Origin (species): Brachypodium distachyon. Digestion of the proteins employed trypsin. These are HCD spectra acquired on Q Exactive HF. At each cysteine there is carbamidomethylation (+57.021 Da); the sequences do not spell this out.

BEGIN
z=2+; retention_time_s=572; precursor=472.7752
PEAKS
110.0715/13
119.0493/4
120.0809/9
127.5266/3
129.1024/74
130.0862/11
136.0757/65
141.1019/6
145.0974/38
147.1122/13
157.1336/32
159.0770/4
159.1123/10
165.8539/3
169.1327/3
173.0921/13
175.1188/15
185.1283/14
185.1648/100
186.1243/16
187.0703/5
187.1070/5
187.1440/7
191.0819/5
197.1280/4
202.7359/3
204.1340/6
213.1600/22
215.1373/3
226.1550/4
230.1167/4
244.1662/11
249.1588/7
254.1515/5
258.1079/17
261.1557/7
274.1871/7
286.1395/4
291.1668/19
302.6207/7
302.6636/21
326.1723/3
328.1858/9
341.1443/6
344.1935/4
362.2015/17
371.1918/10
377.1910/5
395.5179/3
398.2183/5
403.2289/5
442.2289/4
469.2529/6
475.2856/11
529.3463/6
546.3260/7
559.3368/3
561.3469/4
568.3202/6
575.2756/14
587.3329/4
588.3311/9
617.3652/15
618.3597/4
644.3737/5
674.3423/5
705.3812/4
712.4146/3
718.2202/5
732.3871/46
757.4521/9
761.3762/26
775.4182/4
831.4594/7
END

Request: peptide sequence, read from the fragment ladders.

The precursor m/z of 472.7752 at charge 2+ translates to a neutral mass of 943.536 Da.

y ions read from the C-terminal end; the starting point is water plus a proton (19.018):
y1 147.1122: +128.0944 = K
y2 204.1340: +57.0218 = G
y3 291.1668: +87.0328 = S
y4 362.2015: +71.0347 = A
y5 475.2856: +113.0841 = L/I
y6 546.3260: +71.0404 = A
y7 617.3652: +71.0392 = A
y8 732.3871: +115.0219 = D
y9 831.4594: +99.0723 = V
From: last y ion; to: whole peptide (MH+); difference: 113.08 = L/I

From the N-terminus, the b series, with one proton (1.007) as its origin:
b2 213.1600: +212.1527 = a gap that may be L/I + V (this step gives no order)
b3 328.1858: +115.0258 = D

The matched peptide is LVDAALASGK, calculated mass 943.534 Da. The steps do not tell L from I, so the letters chosen there are not shown by the ladders.

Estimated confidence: 0.99
Ions assigned: 147.11 is y1+, 204.13 is y2+, 291.17 is y3+, 362.20 is y4+, 475.29 is y5+, 546.33 is y6+, 617.37 is y7+, 732.39 is y8+, 831.46 is y9+, 213.16 is b2+, 328.19 is b3+, 129.10 is y1-H2O+, 130.09 is y1-NH3+, 186.12 is y2-H2O+, 187.11 is y2-NH3+, 344.19 is y4-H2O+, 185.16 is a2+, 258.11 is DAA internal, 286.14 is VDA internal, 371.19 is DAAL internal
Likely co-fragmented peptide: TALYDFHVAHGGK, 3+, precursor 472.58. Ions: 173.09 is b2+, 261.16 is y3+, 469.25 is y5+, 568.32 is y6+, 705.38 is y7+